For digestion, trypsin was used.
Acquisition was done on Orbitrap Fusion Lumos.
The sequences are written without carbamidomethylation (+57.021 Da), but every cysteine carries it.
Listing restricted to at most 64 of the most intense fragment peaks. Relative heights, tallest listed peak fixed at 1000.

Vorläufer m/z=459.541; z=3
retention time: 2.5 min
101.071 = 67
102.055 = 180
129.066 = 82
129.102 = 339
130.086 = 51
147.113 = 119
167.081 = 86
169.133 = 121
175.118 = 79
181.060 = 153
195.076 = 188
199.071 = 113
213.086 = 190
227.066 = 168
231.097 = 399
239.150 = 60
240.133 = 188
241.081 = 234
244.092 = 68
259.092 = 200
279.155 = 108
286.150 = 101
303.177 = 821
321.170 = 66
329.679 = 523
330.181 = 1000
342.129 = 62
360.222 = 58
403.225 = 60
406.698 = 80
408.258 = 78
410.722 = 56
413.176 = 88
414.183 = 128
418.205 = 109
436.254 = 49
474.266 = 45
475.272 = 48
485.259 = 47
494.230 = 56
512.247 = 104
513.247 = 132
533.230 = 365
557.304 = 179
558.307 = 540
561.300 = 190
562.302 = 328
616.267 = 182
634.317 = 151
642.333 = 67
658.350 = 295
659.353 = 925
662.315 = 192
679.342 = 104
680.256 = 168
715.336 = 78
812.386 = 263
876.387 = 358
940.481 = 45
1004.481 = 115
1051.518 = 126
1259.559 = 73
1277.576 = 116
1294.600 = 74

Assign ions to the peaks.
175.118 is y1+ +R, 303.177 is y2+ +Q, 418.205 is y3+ +D, 533.230 is y4+ +D, 876.387 is y7+ +PVM(ox), 1004.481 is y8+ +K, 286.150 is y2-NH3+, 616.267 is y5-CH4SO+, 715.336 is y6-CH4SO+, 812.386 is y7-CH4SO+, 940.481 is y8-CH4SO+, 494.230 is y8-NH3++, 227.066 is b2-H2O+, 679.342 is b6-H2O+, 414.183 is b7-NH3++, 102.055 is a1+, 101.071 is imm(Q)

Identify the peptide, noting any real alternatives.
- EDQKPVM(ox)DDQR (confidence 99%)
Likely interfering peptide: EEPSNNVK (2+, m/z 458.72): 147.113 is y1+, 259.092 is b2+, 360.222 is y3+, 474.266 is y4+, 561.300 is y5+, 658.350 is y6+